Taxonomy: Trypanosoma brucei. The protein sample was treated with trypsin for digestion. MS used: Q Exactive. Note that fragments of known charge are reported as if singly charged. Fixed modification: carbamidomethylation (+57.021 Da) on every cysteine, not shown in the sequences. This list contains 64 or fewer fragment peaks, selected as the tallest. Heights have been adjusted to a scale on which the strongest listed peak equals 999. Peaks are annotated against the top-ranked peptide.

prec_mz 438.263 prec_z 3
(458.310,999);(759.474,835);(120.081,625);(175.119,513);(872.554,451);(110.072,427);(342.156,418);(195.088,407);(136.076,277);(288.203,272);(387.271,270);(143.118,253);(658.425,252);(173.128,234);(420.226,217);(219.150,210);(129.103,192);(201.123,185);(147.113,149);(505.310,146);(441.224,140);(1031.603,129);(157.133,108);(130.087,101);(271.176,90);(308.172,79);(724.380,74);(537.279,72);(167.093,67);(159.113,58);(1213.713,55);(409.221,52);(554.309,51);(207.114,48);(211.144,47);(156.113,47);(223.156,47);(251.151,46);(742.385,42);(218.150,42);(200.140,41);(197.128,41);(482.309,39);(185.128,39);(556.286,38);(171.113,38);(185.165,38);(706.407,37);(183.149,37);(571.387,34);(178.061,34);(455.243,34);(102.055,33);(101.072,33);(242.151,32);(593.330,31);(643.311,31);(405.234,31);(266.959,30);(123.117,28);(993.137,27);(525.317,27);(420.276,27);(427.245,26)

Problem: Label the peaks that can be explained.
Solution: y1+ at 175.119 | y2+ at 288.203 | y3+ at 387.271 | y4+ at 458.310 | y5+ at 571.387 | y6+ at 658.425 | y7+ at 759.474 | y8+ at 872.554 | y9++ at 505.310 | y11+ at 1213.713 | b4+ at 441.224 | b5+ at 554.309 | b7+ at 742.385 | y2-NH3+ at 271.176 | b7-H2O+ at 724.380 | a2+ at 219.150 | internal AV-CO at 143.118 | internal IA-CO at 157.133 | internal GH-CO at 167.093 | internal AV at 171.113 | internal SI-CO at 173.128 | internal IA at 185.128 | internal GH at 195.088 | internal SI at 201.123 | internal HI-CO at 223.156 | internal HI at 251.151 | internal GHI at 308.172 | internal FGH at 342.156 | internal GHIT at 409.221 | internal FGHI at 455.243 | imm(H) at 110.072 | imm(F) at 120.081

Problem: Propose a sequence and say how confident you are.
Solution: {"VFGHITSIAVLR": "very strong"}

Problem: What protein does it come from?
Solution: N-acetyltransferase subunit ARD1 (Tb11.02.2110, Q385W4), residues 69 to 80.

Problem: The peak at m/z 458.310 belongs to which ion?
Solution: Peak m/z 458.310 -> y4+: the last 4 residues (AVLR), charge 1+.

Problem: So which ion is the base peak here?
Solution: m/z 458.310 is identified as y4+, representing the last 4 residues (AVLR), charge 1+.